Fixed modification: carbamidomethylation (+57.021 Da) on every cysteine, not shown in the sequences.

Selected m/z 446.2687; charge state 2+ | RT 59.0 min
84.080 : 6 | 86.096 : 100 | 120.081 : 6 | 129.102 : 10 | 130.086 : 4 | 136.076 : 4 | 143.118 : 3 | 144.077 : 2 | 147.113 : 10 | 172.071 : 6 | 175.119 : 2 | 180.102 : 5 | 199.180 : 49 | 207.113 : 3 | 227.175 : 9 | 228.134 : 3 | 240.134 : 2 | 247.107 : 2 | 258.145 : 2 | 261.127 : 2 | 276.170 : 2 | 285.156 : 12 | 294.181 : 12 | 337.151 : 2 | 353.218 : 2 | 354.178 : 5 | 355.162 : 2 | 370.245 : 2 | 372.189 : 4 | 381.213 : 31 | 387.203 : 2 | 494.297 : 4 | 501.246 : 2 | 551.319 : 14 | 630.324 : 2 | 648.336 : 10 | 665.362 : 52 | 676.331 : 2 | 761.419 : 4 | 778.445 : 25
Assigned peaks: 84.080 Imm-K-NH3, 86.096 Imm-L/I, 120.081 Imm-F, 129.102 y(1)-H2O, 130.086 y(1)-NH3, 144.077 int(NG-CO), 147.113 y(1), 172.071 int(NG), 199.180 a(2), 227.175 b(2), 228.134 int(LN), 240.134 int(GIS-H2O), 258.145 int(GIS), 276.170 y(2)-H2O, 285.156 int(LNG), 294.181 y(2), 372.189 int(NGIS), 381.213 y(3), 494.297 y(4), 551.319 y(5), 648.336 y(6)-NH3, 665.362 y(6), 761.419 y(7)-NH3, 778.445 y(7)
First choice: ILNGISFK (very strong)
PTMs: none
Elemental formula: C42H70N10O11
Precursor error: +0.3 ppm
Bonds covered: 7 of 7
Source protein: Protein TRIGALACTOSYLDIACYLGLYCEROL 3 (KIW84_033443, A0A9D4XVZ3)
Species: Pisum sativum
Precursor neutral mass: 890.523 Da
Residues whose order the peaks leave open: none

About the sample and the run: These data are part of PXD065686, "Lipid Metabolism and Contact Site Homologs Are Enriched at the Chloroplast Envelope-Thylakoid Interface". In terms of species, the sample is from Lathyrus oleraceus. Enzymatic digestion was performed using trypsin. The instrument used was Orbitrap Eclipse.